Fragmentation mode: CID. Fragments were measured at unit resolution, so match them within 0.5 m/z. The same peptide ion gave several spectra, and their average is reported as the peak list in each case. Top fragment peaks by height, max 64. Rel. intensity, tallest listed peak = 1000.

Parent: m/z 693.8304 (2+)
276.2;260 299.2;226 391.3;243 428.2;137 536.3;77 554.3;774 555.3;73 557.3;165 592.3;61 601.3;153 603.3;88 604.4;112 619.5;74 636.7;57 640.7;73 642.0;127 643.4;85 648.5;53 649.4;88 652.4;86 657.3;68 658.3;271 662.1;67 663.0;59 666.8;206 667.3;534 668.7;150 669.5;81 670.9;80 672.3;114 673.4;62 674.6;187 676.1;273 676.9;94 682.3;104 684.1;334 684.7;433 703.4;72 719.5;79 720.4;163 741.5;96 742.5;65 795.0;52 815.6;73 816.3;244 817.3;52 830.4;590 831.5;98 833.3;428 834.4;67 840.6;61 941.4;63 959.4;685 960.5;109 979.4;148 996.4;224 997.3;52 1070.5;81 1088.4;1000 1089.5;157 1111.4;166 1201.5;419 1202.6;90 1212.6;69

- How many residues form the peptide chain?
  11 residues.

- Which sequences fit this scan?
  1. NALEEYIYDTR (prob. 99%)

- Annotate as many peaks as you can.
  y2 276.2, b3 299.2, y3 391.3, b4 428.2, y4 554.3, y4 iso1 555.3, b5 557.3, y9-18^2+ 592.3, y9^2+ 601.3, y10^2+ 636.7, y5-18 649.4, y5 667.3, p-18^2+ 684.7, b6-17 703.4, b6 720.4, b7-17 816.3, b7-17 iso1 817.3, y6 830.4, y6 iso1 831.5, b7 833.3, b7 iso1 834.4, y7-18 941.4, y7 959.4, y7 iso1 960.5, b8-17 979.4, b8 996.4, b8 iso1 997.3, y8-18 1070.5, y8 1088.4, y8 iso1 1089.5, b9 1111.4, y9 1201.5, y9 iso1 1202.6, b10 1212.6

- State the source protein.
  Heat shock protein homolog pss1 (pss1, O59838), residues 581 to 591.

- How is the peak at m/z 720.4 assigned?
  The ion b6 gives the peak at m/z 720.4; it corresponds to the first 6 residues (NALEEY), charge 1+.